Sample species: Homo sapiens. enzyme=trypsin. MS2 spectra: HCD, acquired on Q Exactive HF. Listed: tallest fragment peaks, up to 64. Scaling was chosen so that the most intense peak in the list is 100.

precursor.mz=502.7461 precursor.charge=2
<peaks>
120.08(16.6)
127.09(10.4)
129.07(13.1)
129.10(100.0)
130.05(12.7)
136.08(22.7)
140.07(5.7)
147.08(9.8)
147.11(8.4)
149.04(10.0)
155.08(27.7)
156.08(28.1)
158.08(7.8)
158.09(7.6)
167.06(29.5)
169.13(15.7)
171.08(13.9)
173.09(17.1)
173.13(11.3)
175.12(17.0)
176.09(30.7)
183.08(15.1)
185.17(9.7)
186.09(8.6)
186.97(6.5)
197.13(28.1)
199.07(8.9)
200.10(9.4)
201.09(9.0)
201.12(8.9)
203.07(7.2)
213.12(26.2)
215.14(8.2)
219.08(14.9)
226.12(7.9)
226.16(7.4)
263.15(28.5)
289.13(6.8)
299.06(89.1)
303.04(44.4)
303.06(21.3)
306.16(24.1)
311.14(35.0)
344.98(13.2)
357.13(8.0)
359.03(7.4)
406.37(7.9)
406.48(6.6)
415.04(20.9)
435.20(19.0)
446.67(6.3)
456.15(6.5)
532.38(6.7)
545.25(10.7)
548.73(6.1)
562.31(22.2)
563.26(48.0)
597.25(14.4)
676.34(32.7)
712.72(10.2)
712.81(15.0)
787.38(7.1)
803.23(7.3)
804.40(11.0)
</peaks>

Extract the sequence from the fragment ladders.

The neutral mass of the precursor (m/z 502.7461, 2+) is 1003.478 Da.

y ions, from the C-terminus, starting at water plus a proton (19.018):
y1 175.12: +156.10 = R
y2 306.16: +131.04 = M
y3 435.20: +129.04 = E
y4 563.26: +128.06 = Q
y5 676.34: +113.08 = L/I
y6 804.40: +128.06 = Q
How far from the last y ion to MH+? 200.08 = maybe A + E; order not shown

Result: (200.08 Da)QLQEMR, incomplete where a mass is shown. L = Leu or Ile.

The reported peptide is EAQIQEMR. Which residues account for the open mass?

The gap of 200.08 is EA, calculated 200.080.
The peptide's calculated mass is 1003.476 Da.

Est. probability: 0.99
Peak annotations: y1-17 = 158.09 | a2 = 173.09 | y1 = 175.12 | b2-18 = 183.08 | b2 = 201.09 | y2-17 = 289.13 | y2 = 306.16 | b3-18 = 311.14 | y3 = 435.20 | y4-18 = 545.25 | y4 = 563.26 | y5 = 676.34 | y6-17 = 787.38 | y6 = 804.40